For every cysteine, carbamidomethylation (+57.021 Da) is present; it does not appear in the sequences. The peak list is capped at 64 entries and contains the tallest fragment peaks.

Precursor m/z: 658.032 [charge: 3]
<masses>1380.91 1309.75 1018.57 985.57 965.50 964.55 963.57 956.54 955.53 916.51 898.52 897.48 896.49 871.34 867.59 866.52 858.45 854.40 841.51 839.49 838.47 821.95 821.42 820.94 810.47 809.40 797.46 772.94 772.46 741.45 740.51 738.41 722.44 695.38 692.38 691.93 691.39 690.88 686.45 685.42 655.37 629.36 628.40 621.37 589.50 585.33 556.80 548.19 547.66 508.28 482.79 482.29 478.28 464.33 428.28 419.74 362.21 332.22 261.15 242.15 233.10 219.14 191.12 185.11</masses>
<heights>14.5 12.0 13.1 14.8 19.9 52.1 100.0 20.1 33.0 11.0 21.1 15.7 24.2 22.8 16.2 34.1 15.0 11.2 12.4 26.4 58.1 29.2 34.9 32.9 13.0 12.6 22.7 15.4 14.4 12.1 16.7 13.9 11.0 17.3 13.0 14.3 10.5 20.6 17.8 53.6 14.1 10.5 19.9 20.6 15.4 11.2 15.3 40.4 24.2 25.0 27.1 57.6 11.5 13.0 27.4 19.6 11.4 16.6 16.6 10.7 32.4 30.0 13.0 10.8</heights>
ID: IASPELEGVLPGSTLYVAR, firm, 99%
PTMs: none | Molecular formula: C89H146N22O28 | Share of listed intensity explained: 31% | Cleavages seen: 11 of 18 | From protein: Probable translation initiation factor IF-2 (infB, A9A2Z7) | Protein's organism: Nitrosopumilus maritimus | Measured neutral mass: 1971.074 Da | Order not shown by the fragments: I1-A2, S3-E5, L6-E7, Y16-R19
Assignments:
963.57  y9
482.29  y9^2
964.55  y9+i
866.52  y8
508.28  y4
896.49  b9
797.46  b8
621.37  y5
740.51  b7
867.59  y8+i
897.48  b9+i
738.41  y14^2
809.40  y7
722.44  y6
185.11  b2

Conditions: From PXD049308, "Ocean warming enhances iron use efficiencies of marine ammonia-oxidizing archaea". The sample comes from Nitrosopumilus maritimus SCM1. Experimental condition: strain: SCM1; material: whole cells; medium: trace metal clean medium with 1 mM ammonia. Proteins were proteolysed with trypsin. These spectra were measured on Orbitrap Fusion. Fragment tolerance: 0.5 m/z.